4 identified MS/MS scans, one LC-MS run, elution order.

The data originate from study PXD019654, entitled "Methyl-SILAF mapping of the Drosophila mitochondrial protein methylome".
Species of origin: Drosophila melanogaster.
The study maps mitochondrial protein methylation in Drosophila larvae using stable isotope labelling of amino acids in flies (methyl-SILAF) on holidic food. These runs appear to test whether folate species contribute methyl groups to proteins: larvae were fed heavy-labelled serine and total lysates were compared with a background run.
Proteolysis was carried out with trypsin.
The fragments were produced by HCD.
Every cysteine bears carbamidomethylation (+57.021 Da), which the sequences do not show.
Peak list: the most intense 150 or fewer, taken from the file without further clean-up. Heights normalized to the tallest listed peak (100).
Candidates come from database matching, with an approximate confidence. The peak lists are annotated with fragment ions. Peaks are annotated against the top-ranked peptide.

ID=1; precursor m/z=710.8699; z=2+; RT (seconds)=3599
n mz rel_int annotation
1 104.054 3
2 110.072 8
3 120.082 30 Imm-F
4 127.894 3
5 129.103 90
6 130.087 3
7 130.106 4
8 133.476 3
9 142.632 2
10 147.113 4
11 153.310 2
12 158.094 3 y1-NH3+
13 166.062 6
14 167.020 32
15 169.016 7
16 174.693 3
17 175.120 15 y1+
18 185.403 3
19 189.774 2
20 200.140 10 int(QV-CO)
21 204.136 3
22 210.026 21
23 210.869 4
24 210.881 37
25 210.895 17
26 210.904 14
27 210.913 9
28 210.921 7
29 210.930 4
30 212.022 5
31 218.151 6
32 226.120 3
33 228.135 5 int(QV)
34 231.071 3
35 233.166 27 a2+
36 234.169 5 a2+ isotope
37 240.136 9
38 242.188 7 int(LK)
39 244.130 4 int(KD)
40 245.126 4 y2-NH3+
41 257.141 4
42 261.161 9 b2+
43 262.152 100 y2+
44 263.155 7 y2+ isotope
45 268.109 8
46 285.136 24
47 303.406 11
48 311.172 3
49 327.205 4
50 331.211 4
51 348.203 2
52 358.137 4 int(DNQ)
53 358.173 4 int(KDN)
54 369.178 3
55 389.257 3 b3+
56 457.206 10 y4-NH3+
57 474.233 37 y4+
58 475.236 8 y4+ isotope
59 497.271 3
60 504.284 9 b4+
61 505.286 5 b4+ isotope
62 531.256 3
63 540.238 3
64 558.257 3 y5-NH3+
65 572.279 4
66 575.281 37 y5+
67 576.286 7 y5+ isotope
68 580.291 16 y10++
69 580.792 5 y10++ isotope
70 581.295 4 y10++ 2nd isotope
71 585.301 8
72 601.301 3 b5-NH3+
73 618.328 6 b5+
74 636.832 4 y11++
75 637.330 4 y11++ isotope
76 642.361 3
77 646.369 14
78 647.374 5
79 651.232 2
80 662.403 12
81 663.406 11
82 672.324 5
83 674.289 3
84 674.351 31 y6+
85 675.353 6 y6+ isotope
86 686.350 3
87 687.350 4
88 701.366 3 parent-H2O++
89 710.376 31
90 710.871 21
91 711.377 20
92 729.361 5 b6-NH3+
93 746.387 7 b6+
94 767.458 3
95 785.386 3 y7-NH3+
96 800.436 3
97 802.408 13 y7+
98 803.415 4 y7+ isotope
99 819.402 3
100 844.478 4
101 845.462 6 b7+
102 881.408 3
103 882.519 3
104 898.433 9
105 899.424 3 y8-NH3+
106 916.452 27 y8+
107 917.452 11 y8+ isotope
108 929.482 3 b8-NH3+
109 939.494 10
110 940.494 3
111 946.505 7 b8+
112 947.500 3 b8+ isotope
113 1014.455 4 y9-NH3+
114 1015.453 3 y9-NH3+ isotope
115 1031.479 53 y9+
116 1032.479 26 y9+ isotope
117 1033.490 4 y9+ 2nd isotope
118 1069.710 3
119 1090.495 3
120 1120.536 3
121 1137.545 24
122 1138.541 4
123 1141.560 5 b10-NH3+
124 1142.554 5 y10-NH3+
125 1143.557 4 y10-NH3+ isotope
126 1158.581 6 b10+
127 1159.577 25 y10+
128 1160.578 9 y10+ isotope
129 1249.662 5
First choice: FLKDNQVTPDSR at M+1
Assignment confidence: almost certain
Other contenders: n/a
Elemental formula: C61H98N18O21 | Bonds covered: 10 of 11 | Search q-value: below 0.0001 | Order not fixed by the main ion series: P9-D10

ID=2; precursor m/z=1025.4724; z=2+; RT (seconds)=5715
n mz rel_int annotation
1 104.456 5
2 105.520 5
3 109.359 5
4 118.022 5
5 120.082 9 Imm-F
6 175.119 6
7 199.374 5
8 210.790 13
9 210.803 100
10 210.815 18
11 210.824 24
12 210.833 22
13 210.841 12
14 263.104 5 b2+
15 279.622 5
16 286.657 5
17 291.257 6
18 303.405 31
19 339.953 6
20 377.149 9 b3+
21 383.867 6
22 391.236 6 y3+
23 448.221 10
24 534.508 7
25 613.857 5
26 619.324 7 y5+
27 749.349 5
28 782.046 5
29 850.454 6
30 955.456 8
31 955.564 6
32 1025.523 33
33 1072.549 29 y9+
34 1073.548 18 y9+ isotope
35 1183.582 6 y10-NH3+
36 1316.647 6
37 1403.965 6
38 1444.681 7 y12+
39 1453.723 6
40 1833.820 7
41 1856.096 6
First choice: FDNVEEDQPEQVNNPFK at M+1
Assignment confidence: highly likely
Other contenders: n/a
Elemental formula: C89H129N23O33 | Bonds covered: 6 of 16 | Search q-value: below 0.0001 | Protein's organism: Drosophila melanogaster | Order not fixed by the main ion series: F1-D2, V4-E5, E6-Q8, P9-V12, P15-K17

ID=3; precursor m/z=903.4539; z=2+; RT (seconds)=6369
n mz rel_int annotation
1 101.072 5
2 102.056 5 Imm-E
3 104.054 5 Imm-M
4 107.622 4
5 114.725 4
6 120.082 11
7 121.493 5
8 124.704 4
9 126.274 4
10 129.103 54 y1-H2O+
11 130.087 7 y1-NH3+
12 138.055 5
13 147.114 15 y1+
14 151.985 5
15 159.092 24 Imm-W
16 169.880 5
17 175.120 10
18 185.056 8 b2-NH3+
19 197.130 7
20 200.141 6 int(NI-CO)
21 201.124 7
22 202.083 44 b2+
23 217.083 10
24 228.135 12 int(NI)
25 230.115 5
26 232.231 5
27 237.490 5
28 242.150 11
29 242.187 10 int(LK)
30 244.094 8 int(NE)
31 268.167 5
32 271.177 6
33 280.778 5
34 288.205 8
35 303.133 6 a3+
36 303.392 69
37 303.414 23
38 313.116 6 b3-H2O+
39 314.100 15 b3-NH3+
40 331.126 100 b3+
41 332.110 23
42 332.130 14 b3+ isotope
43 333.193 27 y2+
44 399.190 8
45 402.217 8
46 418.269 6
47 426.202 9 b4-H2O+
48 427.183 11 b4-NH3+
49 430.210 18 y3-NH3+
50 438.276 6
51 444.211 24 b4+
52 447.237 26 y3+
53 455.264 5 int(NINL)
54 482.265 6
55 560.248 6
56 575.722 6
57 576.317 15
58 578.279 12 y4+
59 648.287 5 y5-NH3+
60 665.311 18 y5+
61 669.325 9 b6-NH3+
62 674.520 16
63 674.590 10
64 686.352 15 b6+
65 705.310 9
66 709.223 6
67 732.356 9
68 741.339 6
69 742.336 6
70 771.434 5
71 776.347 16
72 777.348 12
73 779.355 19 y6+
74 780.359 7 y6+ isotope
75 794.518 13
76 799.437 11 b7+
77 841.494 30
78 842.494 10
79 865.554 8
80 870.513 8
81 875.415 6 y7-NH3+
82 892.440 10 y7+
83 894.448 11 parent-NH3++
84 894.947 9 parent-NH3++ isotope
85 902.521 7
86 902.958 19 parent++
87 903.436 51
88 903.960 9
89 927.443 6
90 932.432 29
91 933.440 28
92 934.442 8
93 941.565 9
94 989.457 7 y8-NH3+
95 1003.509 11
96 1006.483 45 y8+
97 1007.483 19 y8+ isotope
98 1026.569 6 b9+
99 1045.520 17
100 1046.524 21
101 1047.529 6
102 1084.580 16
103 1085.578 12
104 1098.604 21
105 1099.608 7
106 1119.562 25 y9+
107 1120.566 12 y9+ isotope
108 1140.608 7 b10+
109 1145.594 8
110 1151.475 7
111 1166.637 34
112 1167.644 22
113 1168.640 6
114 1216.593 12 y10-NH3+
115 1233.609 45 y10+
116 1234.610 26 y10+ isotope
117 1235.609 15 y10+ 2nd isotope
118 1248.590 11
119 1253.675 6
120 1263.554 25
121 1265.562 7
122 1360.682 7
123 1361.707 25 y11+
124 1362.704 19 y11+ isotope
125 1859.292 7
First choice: SNELKNINLNSMNWK at M+1
Assignment confidence: highly likely
Other contenders: n/a
Elemental formula: C77H125N23O25S | Bonds covered: 13 of 14 | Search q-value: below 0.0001 | Protein's organism: Drosophila melanogaster | Order not fixed by the main ion series: S1-N2

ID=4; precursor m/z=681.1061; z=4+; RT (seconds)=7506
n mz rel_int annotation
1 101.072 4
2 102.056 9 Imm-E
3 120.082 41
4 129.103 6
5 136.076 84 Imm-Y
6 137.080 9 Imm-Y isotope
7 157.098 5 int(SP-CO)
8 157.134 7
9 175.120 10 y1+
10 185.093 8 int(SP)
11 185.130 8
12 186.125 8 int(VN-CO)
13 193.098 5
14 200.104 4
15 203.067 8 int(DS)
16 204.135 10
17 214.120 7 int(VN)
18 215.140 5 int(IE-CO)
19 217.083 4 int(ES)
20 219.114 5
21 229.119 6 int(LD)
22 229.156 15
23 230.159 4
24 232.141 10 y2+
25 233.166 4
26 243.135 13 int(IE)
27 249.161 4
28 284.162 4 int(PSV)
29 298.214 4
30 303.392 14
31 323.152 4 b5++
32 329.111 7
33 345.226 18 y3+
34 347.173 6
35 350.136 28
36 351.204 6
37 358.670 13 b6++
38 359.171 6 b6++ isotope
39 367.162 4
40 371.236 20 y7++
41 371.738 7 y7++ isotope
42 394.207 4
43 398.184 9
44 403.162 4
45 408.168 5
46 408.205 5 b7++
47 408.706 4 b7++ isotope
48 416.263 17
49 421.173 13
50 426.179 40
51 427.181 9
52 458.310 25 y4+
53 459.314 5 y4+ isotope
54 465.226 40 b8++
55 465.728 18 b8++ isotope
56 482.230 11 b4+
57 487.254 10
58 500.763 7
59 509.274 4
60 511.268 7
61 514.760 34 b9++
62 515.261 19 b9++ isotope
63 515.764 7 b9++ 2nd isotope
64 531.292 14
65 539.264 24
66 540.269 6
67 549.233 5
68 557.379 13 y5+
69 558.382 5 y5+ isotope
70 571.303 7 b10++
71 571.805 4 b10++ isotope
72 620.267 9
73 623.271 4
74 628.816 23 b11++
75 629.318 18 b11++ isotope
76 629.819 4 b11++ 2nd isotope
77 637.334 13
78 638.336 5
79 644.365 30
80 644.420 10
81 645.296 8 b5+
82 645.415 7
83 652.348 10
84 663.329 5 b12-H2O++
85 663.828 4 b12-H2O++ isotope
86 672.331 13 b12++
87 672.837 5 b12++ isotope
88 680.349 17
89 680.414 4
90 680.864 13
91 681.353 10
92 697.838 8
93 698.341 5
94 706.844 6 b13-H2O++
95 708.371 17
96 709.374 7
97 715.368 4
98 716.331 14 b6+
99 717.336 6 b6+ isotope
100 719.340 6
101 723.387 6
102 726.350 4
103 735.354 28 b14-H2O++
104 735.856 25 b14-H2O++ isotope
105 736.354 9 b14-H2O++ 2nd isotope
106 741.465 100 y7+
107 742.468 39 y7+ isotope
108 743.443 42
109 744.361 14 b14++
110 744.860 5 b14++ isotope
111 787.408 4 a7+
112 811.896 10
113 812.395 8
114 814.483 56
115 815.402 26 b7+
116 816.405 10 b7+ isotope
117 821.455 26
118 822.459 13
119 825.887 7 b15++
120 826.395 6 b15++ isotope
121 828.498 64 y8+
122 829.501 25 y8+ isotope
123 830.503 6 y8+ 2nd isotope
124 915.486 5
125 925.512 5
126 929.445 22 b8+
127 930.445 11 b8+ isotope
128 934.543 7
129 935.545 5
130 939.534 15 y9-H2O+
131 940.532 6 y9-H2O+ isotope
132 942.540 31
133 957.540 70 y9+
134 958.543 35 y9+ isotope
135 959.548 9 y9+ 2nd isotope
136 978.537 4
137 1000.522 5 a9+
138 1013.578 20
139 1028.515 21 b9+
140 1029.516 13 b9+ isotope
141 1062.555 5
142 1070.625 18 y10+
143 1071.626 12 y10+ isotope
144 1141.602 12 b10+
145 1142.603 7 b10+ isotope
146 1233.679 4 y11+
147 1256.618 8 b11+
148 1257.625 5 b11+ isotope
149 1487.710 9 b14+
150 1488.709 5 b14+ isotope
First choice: RGHMYAVNVLDSSGYIESPSVILGR at M+1
Assignment confidence: almost certain
Other contenders: n/a
Elemental formula: C119H190N34O37S | Bonds covered: 19 of 24 | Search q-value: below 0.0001 | Protein's organism: Drosophila melanogaster | Order not fixed by the main ion series: R1-M4, S13-G14, P19-S20